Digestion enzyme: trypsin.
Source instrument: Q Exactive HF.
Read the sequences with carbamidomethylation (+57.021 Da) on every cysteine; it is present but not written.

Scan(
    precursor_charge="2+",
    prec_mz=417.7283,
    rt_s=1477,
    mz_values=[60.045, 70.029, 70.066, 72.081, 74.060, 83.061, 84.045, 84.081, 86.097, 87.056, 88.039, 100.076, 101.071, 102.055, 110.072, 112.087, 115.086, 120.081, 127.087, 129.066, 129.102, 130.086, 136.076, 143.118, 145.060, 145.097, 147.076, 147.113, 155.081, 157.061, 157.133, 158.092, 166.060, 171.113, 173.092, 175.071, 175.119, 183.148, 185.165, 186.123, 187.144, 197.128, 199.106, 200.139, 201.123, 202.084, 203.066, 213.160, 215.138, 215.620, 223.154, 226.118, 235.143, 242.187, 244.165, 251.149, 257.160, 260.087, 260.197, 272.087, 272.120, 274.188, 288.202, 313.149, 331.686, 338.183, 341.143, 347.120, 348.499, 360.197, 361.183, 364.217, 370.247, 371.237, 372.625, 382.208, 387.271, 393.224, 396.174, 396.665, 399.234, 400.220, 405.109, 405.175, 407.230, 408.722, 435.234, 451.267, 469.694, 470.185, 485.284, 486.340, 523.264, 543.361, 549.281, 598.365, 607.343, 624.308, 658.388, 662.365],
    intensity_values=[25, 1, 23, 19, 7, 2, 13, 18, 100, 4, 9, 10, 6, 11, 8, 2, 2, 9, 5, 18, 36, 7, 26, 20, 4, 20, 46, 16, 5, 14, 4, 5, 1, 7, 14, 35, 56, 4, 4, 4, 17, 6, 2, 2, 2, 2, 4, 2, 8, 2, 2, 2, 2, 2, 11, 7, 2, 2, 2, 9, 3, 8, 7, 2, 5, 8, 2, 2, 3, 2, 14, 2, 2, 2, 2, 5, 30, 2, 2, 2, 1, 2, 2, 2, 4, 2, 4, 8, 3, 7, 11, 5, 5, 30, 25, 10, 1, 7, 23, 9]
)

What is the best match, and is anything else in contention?
ATINM[Oxidation]LR [99%]

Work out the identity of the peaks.
74.060 imm T | 86.097 imm L/I | 87.056 imm N | 112.087 imm R-NH3 | 145.097 a2 | 155.081 b2-H2O | 158.092 y1-NH3 | 173.092 b2 | 175.119 y1 | 288.202 y2 | 331.686 y5 2+ | 371.237 y3-CH4SO | 382.208 y6 2+ | 400.220 b4 | 408.722 precursor-H2O 2+ | 435.234 y3 | 485.284 y4-CH4SO | 549.281 y4 | 598.365 y5-CH4SO | 662.365 y5
Probable co-eluting peptide: SSDGVLVR (2+), giving 175.071 b2 | 274.188 y2 | 347.120 b4 | 387.271 y3 | 486.340 y4 | 543.361 y5 | 658.388 y6